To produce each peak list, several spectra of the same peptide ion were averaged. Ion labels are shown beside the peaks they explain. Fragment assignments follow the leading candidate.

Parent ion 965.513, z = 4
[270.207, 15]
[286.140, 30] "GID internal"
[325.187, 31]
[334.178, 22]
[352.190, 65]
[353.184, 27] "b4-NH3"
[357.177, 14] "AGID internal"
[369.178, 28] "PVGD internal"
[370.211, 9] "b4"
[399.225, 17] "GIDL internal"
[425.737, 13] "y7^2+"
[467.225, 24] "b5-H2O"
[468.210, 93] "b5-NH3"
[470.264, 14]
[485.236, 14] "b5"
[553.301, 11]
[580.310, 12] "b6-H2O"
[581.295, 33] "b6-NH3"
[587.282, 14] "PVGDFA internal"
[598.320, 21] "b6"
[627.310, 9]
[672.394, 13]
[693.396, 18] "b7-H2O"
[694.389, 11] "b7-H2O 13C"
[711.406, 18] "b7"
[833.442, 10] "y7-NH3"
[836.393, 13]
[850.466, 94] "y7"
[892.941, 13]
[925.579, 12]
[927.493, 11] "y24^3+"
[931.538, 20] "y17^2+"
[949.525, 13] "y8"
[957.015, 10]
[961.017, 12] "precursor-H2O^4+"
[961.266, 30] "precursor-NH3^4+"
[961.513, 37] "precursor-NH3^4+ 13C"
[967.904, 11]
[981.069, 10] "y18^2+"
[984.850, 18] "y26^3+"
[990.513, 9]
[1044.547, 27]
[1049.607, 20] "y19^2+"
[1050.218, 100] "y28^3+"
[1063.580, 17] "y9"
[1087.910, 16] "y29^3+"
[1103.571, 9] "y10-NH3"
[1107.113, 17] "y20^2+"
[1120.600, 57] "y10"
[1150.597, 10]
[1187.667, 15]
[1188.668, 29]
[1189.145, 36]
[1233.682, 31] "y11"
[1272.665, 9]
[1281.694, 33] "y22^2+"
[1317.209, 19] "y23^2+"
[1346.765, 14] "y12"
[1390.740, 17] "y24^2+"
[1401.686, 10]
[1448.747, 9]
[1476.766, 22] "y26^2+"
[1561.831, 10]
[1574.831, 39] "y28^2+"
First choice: QAGIDLLPVGDFAWYDHVLTTSLLLGNVPARHQNK (99%)
Elemental formula: C176H272N48O50; Calculated mass: 3858.0217 Da

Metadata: The sample was taken from Escherichia coli. Fragmentation technique: HCD.